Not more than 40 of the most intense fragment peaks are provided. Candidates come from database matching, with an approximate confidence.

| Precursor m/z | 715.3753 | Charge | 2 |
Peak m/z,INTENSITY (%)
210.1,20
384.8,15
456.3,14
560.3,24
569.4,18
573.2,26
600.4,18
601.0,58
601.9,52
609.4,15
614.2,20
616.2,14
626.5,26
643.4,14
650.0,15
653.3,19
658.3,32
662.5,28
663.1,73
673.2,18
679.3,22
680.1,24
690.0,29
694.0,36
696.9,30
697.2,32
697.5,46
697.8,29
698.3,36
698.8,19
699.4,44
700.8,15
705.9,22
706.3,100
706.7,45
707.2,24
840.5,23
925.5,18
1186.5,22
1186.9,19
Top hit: SGMLVQDPTKEPK (highly likely)
Elemental formula: C61H104N16O21S
Explained intensity: 18%
Backbone bonds with an ion: 4 of 12
Order not shown by the fragments: S1-G2, M3-Q6, P8-E11, P12-K13
Ion assignments: y6 = 699.4, y11++ = 643.4, b6 = 616.2, b11 = 1186.5, y8-NH3 = 925.5, prec-H2O++ = 706.3

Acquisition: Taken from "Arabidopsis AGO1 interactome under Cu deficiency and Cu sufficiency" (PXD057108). The material is from Arabidopsis thaliana. enzyme=trypsin. Measured on Orbitrap Fusion (CID). Fragment tolerance: 0.5 m/z.